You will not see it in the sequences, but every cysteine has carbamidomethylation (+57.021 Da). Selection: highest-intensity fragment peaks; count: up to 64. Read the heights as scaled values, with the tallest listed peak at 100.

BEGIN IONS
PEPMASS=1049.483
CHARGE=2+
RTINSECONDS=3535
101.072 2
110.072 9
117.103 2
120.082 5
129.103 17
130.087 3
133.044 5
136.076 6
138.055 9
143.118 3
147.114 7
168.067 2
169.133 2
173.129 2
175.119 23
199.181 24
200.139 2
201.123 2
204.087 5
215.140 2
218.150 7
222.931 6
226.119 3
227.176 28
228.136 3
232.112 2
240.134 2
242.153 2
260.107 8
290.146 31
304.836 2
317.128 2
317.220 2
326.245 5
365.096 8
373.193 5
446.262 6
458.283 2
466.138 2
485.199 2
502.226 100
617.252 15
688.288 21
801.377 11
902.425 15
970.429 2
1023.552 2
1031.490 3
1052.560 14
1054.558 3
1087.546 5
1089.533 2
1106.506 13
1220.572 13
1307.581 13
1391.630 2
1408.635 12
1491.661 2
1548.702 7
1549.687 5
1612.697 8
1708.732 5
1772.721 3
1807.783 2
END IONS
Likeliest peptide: LIVCGM[+15.9949]TSNGFTIADPDDR, probability 0.99
PTMs: oxidation on M6
Elemental formula: C87H140N24O32S2
From protein: RNA-binding protein RO60 (RO60, P10155)
Taxon: Homo sapiens
Neutral mass: 2096.951 Da
Order not shown by the fragments: G5-M6, G10-F11, P16-D17
Peak identities:
* 502.23 = y4
* 290.15 = y2
* 227.18 = b2
* 199.18 = a2
* 175.12 = y1
* 688.29 = y6
* 617.25 = y5
* 902.43 = y8
* 1106.51 = y10
* 1307.58 = y12
* 1220.57 = y11
* 1408.64 = y13
* 801.38 = y7
* 365.10 = int(CGM[+15.9949])
* 260.11 = int(VC)
* 1612.70 = y15
* 1548.70 = y15-CH4SO
* 120.08 = F immonium
* 326.25 = b3
* 133.04 = C(cam) immonium
* 1708.73 = y16-CH4SO
* 373.19 = int(IVC)
* 1772.72 = y16
* 1031.49 = y9-H2O
* 215.14 = int(TI)
* 232.11 = int(VC-CO)
* 485.20 = y4-NH3
* 1807.78 = y17-CH4SO
* 317.13 = int(VCG)

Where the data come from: The sample analysed here came from Homo sapiens. Recorded for this sample: material: liver tissue; method: LC-MS/MS, Q Exactive HF. For digestion, trypsin was used. Fragmentation was done with HCD.